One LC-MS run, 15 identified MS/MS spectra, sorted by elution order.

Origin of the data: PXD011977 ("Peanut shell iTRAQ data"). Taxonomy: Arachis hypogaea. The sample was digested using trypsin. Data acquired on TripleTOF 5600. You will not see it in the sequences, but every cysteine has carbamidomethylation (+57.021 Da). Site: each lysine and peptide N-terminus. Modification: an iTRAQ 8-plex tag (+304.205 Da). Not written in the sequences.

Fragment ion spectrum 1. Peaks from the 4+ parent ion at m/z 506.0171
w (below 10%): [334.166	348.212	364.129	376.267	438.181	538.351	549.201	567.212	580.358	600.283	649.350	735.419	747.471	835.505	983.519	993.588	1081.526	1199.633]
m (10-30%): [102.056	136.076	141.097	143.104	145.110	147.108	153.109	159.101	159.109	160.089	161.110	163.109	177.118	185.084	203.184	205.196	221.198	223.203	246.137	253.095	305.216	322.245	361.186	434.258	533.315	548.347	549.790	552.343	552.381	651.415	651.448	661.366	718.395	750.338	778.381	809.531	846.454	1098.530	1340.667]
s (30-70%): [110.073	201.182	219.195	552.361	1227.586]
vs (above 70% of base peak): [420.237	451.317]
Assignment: DLQGQHDELETK, probability 0.99
Theoretical neutral mass: 2020.0687 Da; Error: -14.5 ppm
Interpreted peaks: immonium E 102.056 | immonium H 110.073 | b1 420.237 | y1 451.317 | b2 533.315 | y2 552.361 | b3 661.366 | b4 718.395 | b5 846.454 | b6 983.519 | b7-NH3 1081.526 | b7 1098.530 | b8 1227.586 | b9 1340.667

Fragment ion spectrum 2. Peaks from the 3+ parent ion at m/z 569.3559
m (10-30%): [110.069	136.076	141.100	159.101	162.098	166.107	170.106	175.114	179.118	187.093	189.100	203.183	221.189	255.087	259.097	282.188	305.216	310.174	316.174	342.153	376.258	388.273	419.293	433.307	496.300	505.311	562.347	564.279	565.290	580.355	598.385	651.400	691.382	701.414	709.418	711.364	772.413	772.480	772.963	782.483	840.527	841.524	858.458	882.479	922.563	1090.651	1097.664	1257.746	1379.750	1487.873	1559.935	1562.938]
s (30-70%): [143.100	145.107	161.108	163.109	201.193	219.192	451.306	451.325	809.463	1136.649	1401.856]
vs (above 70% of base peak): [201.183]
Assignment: KGAGSVFK, probability 0.90
Theoretical neutral mass: 1705.0655 Da; Error: -11.5 ppm
Interpreted peaks: y1-H2O 433.307 | y1 451.325 | b5^2+ 505.311 | y2 598.385 | y5 841.524

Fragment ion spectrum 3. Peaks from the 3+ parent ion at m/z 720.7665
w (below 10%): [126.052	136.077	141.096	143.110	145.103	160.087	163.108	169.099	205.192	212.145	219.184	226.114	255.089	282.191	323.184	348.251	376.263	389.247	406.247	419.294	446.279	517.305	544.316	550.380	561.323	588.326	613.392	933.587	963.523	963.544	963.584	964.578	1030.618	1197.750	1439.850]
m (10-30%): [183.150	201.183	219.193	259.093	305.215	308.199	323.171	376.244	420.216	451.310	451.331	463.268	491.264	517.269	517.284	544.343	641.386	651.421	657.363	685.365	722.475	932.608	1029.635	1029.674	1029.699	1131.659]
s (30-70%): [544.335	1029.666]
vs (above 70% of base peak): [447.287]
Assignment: AAPPPPQPAPPLATVK, probability 0.99
Theoretical neutral mass: 2159.2928 Da; Error: -7.0 ppm
Interpreted peaks: whole tag 305.215 | int(PPL) 308.199 | int(PPQ) 323.171 | a1 348.251 | b1 376.244 | a2 419.294 | b2 447.287 | y1 451.310 | int(PPQPA) 491.264 | b3 544.343 | y2 550.380 | b4 641.386 | y4 722.475 | y6 932.608 | b7 963.544 | y7 1029.666 | b9 1131.659 | y9 1197.750

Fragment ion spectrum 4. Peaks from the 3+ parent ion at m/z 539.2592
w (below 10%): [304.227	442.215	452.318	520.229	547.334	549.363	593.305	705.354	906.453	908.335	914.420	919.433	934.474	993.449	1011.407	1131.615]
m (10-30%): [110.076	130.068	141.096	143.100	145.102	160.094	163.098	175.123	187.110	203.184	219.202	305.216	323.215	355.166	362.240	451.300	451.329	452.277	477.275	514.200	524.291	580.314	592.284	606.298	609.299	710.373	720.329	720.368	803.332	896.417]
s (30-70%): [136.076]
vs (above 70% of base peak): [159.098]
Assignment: GDDQWWSVYR, probability 0.90
Theoretical neutral mass: 1614.7734 Da; Error: -10.9 ppm
Interpreted peaks: immonium Y 136.076 | b1 362.240 | y4 524.291 | b3 592.284 | y5 710.373

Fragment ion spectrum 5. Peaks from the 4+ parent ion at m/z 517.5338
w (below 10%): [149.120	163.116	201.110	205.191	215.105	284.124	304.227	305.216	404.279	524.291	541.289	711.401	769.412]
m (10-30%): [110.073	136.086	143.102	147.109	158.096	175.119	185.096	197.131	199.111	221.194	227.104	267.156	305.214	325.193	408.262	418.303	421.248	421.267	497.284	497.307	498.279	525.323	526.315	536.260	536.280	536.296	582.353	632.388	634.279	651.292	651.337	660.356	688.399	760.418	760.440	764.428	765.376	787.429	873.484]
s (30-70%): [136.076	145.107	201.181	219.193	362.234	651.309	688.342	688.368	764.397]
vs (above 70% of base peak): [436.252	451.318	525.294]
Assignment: MPVQLLSPEGEMK, probability 0.99
Theoretical neutral mass: 2066.1365 Da; Error: -14.7 ppm
Interpreted peaks: whole tag 305.214 | a1 408.262 | b1 436.252 | y1 451.318 | y7^2+ 541.289 | y2 582.353 | y3 711.401 | b4 760.440

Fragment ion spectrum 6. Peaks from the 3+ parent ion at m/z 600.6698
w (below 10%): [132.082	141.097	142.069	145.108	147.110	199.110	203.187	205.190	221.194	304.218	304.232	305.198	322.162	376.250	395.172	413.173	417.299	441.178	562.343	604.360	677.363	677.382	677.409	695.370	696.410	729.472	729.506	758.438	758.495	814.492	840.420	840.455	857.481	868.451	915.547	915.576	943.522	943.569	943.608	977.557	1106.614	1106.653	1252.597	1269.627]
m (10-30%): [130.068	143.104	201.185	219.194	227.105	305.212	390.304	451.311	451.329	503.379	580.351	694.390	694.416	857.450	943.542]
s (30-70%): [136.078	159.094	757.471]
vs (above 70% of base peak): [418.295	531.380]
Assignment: LLPEWYNEK, probability 0.99
Theoretical neutral mass: 1799.0079 Da; Error: -11.3 ppm
Interpreted peaks: immonium Y 136.078 | immonium W 159.094 | whole tag 305.212 | a1 390.304 | b1 418.295 | y1 451.311 | a2 503.379 | b2 531.380 | y2-H2O 562.343 | y2 580.351 | y3-NH3 677.382 | y3 694.416 | b4 757.471 | y4-NH3 840.455 | y4 857.481 | b5 943.569 | b6 1106.614 | y7-NH3 1252.597 | y7 1269.627

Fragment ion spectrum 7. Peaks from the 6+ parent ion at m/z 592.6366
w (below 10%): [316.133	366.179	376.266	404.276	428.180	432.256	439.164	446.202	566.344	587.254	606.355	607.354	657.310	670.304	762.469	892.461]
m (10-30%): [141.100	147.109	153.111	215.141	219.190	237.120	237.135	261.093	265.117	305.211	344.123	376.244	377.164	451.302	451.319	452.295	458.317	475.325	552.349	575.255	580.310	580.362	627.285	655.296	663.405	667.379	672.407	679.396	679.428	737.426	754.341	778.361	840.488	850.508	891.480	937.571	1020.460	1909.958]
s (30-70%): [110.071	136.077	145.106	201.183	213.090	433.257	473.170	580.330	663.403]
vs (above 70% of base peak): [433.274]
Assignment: QFVPDMEITYIPEGSHFVHEQVPDK, probability 0.90
Theoretical neutral mass: 3549.8064 Da; Error: -8.6 ppm
Interpreted peaks: immonium H 110.071 | immonium Y 136.077 | whole tag 305.211 | int(VHE) 366.179 | b1 433.274 | y1 451.319 | int(PDME) 473.170 | a2 552.349 | y2 566.344 | b2 580.330 | y3 663.403 | b3 679.396 | y4 762.469 | b5 891.480 | y14 1909.958

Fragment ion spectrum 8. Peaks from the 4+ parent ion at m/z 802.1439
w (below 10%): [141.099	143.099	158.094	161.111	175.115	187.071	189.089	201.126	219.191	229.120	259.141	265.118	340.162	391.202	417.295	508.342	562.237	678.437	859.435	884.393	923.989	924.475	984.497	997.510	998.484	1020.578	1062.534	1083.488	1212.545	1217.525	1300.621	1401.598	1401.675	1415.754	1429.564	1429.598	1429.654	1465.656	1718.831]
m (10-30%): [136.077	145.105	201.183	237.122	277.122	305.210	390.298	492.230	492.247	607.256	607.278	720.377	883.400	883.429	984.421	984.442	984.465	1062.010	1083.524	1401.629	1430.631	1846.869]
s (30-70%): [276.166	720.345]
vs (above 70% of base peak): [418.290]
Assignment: IPDSFRPPSNTGSGEFEVTYLDTDTR, probability 0.90
Theoretical neutral mass: 3204.5518 Da; Error: -1.7 ppm
Interpreted peaks: immonium Y 136.077 | y1-NH3 158.094 | int(GE) 187.071 | int(EV) 229.120 | int(TY-CO) 237.122 | y2-NH3 259.141 | int(TY) 265.118 | y2 276.166 | whole tag 305.210 | a1 390.298 | b1 418.290 | y4 492.247 | y5 607.278 | y6 720.345 | b14^2+ 859.435 | y7 883.429 | y8 984.465 | b16^2+ 997.510 | b6 1020.578 | b17^2+ 1062.010 | y9 1083.524 | b10 1415.754

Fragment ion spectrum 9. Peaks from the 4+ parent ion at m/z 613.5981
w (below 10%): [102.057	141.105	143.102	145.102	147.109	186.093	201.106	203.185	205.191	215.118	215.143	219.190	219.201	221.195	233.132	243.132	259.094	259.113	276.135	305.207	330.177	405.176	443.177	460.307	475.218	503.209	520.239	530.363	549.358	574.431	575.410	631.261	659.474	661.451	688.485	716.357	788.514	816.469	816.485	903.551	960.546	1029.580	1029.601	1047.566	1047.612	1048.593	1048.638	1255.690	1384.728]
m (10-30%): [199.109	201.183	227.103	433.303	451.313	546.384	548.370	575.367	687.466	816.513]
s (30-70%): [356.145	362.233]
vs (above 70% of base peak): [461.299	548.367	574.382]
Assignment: GVLLESGSPEEFQLLPK, probability 0.99
Theoretical neutral mass: 2450.3882 Da; Error: -10.1 ppm
Interpreted peaks: int(PE-CO) 199.109 | int(PE) 227.103 | int(LE) 243.132 | int(FQ) 276.135 | int(PEE) 356.145 | b1 362.233 | int(EFQ) 405.176 | a2 433.303 | int(SPEE) 443.177 | y1 451.313 | b2 461.299 | int(PEEF) 503.209 | a3 546.384 | y2 548.370 | b3 574.382 | a4 659.474 | y3 661.451 | b4 687.466 | a5 788.514 | b5 816.513 | b6 903.551 | b8-H2O 1029.580 | b8 1047.612 | b10-H2O 1255.690 | b11-H2O 1384.728

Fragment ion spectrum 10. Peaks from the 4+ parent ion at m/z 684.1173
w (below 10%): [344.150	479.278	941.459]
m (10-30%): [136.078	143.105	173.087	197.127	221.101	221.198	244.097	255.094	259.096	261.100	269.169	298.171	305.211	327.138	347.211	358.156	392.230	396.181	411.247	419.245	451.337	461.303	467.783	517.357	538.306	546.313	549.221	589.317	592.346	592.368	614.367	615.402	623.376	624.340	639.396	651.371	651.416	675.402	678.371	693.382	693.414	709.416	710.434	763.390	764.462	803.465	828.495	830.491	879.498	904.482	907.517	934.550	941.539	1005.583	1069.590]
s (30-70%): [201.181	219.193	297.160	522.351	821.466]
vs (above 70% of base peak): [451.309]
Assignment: SSLTQLASEISSSSTADIEAK, probability 0.90
Theoretical neutral mass: 2732.4541 Da; Error: -5.1 ppm
Interpreted peaks: whole tag 305.211 | y1 451.309 | b2 479.278 | y2 522.351 | b3 592.368 | b4-H2O 675.402 | b4 693.414 | b5-H2O 803.465 | b5 821.466 | y5 879.498 | b6 934.550 | b7 1005.583

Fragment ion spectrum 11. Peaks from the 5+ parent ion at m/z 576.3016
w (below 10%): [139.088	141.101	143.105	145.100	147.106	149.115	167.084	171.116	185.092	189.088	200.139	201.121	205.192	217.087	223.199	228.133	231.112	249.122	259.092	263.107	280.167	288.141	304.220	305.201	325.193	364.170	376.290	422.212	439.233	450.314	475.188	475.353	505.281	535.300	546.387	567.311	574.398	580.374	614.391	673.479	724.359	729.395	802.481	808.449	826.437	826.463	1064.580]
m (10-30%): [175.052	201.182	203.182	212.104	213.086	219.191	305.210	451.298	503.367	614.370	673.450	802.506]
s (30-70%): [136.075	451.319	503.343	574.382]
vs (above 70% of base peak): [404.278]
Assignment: VVAVEFDTYPNLNLGDPDYK, probability 0.99
Theoretical neutral mass: 2876.5057 Da; Error: -11.8 ppm
Interpreted peaks: immonium Y 136.075 | int(DP-CO) 185.092 | int(NL-CO) 200.139 | int(DP) 213.086 | int(NL) 228.133 | whole tag 305.210 | a1 376.290 | b1 404.278 | y1 451.319 | a2 475.353 | b2 503.343 | a3 546.387 | b3 574.382 | y2 614.391 | b4 673.450 | y3 729.395 | b5 802.506 | y4-H2O 808.449 | y4 826.463 | b7 1064.580

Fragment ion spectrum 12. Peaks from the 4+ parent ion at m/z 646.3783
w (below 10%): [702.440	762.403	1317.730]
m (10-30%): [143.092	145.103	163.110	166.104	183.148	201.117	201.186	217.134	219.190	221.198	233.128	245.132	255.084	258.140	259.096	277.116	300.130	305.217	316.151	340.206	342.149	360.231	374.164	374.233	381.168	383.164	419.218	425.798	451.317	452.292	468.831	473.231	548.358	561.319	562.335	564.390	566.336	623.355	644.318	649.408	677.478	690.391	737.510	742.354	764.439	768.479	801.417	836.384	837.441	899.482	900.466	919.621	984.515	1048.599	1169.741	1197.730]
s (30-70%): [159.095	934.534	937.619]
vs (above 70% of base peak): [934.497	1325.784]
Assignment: KLSPYQPILPFEVLSSR, probability 0.99
Theoretical neutral mass: 2581.5093 Da; Error: -9.8 ppm
Interpreted peaks: y7^2+ 419.218 | b2^2+ 425.798 | y6 690.391 | b1 737.510 | b8^2+ 768.479 | y7 837.441 | b3-H2O 919.621 | y8 934.497 | b3 937.619 | a5 1169.741 | b5 1197.730 | b6 1325.784

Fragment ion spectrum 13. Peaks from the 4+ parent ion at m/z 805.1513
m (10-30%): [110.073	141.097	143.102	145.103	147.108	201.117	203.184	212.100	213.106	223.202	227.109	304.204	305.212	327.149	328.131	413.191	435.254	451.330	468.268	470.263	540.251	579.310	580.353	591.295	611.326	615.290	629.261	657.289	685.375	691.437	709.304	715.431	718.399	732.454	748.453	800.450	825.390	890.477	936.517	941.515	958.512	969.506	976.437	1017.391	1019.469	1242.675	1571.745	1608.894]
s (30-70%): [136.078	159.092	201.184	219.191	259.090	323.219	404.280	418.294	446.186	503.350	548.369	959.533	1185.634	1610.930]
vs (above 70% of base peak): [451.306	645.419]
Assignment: VVSTGPNPEWDESFSWSFESPPK, probability 0.90
Theoretical neutral mass: 3216.5865 Da; Error: -3.2 ppm
Interpreted peaks: immonium W 159.092 | whole tag 305.212 | y3^2+ 323.219 | b1 404.280 | b2 503.350 | y2 548.369 | y3 645.419 | b4 691.437 | y4-NH3 715.431 | y4 732.454 | b5 748.453 | b7 959.533 | b9 1185.634

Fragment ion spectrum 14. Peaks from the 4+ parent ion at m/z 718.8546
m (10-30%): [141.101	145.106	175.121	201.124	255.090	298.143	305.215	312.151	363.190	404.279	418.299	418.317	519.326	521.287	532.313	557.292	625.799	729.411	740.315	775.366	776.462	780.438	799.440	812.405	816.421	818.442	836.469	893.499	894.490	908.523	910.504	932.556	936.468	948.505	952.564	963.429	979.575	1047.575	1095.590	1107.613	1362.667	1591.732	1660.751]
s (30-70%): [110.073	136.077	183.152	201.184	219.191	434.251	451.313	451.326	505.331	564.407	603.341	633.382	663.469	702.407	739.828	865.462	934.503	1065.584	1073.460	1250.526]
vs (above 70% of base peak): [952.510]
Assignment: HDCVFGDDLDLSEISYVSEVLR, probability 0.90
Theoretical neutral mass: 2871.3903 Da; Error: -0.4 ppm
Interpreted peaks: immonium H 110.073 | immonium Y 136.077 | y1 175.121 | b2 557.292 | y5 603.341 | y6 702.407 | b10^2+ 739.828 | y7 865.462 | y8-H2O 934.503 | y8 952.510 | y9-H2O 1047.575 | y9 1065.584 | b8 1250.526 | b11 1591.732 | b12-H2O 1660.751

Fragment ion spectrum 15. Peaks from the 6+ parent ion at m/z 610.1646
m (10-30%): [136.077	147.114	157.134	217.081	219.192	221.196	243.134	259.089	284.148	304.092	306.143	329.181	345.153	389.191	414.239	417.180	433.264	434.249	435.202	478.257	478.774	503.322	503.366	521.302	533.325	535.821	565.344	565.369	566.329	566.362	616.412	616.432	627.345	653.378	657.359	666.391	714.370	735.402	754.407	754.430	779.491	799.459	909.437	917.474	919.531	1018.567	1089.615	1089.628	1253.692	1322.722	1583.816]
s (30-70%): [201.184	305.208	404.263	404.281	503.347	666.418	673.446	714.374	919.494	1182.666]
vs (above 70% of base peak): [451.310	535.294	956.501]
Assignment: QSHGIELIASENFTSFAVIEALGSALTNK, probability 0.99
Theoretical neutral mass: 3654.9718 Da; Error: -7.6 ppm
Interpreted peaks: whole tag 305.208 | int(SFA) 306.143 | b3^2+ 329.181 | b5^2+ 414.239 | b1 433.264 | y1 451.310 | b7^2+ 535.294 | y2 565.369 | b9^2+ 627.345 | b3 657.359 | y3 666.418 | b4 714.374 | b11^2+ 735.402 | y4 779.491 | y6-H2O 919.531 | b6 956.501 | y8-H2O 1089.628 | b8 1182.666 | b9 1253.692 | b10-H2O 1322.722 | b12 1583.816
Looks chimeric with: VVIGMDVAASEFYTSDK, charge 4, m/z 610.82; its peaks: b2 503.347 | b3 616.432 | b4 673.446 | y5 917.474 | b8 1089.615